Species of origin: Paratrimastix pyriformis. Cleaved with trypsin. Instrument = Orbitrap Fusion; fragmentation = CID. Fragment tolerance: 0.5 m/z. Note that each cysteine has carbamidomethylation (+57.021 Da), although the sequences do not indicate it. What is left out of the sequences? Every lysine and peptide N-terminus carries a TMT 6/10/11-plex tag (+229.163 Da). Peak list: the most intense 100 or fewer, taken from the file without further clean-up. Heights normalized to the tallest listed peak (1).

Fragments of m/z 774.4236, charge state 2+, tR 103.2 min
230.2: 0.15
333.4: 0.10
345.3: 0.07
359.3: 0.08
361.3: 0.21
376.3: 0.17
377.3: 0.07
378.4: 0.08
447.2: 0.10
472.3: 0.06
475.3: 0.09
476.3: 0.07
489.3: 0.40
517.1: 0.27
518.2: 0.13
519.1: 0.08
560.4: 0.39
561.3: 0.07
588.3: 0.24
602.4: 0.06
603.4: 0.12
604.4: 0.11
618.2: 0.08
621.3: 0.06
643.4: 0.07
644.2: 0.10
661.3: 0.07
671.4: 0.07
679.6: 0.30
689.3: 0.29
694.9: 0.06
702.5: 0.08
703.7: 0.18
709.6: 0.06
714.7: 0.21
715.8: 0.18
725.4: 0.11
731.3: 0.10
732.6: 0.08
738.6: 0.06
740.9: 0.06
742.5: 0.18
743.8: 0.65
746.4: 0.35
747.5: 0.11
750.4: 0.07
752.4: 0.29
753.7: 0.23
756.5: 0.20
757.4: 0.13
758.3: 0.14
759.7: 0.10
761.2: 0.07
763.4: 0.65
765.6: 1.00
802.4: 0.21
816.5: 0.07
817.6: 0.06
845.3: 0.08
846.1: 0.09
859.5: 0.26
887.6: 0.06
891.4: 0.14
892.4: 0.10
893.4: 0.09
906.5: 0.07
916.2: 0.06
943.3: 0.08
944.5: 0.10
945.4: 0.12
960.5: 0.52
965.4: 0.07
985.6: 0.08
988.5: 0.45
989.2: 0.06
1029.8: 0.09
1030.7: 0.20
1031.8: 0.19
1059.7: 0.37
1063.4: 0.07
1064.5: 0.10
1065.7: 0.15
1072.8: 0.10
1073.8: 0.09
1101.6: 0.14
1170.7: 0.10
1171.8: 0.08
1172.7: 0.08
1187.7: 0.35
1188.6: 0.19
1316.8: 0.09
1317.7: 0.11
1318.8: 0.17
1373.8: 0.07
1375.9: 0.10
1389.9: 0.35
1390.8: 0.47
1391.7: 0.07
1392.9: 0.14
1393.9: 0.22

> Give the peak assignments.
[(345.3, "y7^2"), (361.3, "b1"), (447.2, "y5"), (472.3, "b2-NH3"), (489.3, "b2"), (560.4, "y6 or a3"), (588.3, "b3"), (661.3, "a4"), (689.3, "b4 or y7"), (746.4, "y8"), (747.5, "y8 M+1"), (765.6, "precursor-H2O^2"), (802.4, "b5"), (859.5, "y9 or b6"), (960.5, "y10"), (988.5, "b7"), (1059.7, "y11"), (1101.6, "b8"), (1170.7, "b9-H2O"), (1171.8, "b9-H2O M+1"), (1187.7, "y12"), (1316.8, "b11"), (1373.8, "b12")]

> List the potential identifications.
MQVTLGELSAGGR
Conf.: 99%
Runners-up: none

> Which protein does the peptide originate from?
Small GTP-binding protein domain (PAPYR_4866, A0ABQ8UJA3), residues 282 to 294.

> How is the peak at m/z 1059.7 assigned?
Identity of m/z 1059.7: y11 - the last 11 residues (VTLGELSAGGR), charge 1+.

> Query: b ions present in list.
b1, b2, b3, b5, b7, b8, b11 and b12.

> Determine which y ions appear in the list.
y5, y7, y8, y10, y11 and y12.